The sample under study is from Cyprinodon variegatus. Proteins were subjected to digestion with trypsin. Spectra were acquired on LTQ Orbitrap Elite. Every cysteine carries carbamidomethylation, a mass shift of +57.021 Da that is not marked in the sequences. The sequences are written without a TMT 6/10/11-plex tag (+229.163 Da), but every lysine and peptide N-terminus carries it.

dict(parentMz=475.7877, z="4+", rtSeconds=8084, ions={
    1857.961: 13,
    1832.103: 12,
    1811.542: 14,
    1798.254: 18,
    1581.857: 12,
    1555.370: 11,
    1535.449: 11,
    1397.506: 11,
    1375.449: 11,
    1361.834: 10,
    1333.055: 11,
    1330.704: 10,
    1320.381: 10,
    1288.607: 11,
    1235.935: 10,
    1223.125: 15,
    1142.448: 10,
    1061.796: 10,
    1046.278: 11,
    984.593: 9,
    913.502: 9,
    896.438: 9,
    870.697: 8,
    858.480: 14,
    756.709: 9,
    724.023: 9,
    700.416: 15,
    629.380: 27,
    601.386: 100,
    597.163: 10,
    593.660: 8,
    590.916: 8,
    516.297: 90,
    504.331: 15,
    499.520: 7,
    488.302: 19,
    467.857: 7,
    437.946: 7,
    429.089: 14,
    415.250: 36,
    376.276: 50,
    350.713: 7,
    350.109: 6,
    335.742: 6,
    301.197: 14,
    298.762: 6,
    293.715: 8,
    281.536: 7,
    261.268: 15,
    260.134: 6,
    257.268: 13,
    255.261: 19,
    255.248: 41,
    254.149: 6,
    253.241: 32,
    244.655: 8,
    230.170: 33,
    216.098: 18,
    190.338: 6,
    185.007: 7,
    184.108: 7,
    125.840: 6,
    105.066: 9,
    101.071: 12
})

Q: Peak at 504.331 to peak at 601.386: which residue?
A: The residue matching the gap of 97.055 is proline (P), residue mass 97.053.

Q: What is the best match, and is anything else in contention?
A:
1. ANTIASALSQIPQK | 99%

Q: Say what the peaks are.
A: y1 at 376.276, y2 at 504.331, y3 at 601.386, y3^2+ at 301.197, b2 at 415.250, b3 at 516.297, b4 at 629.380, b5 at 700.416, b7 at 858.480, a3 at 488.302, imm Q at 101.071, tag ion at 230.170

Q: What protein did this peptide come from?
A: UDP-glucuronosyltransferase (A0A3Q2E862), residues 284 to 297.

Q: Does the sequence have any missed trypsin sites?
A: No missed sites.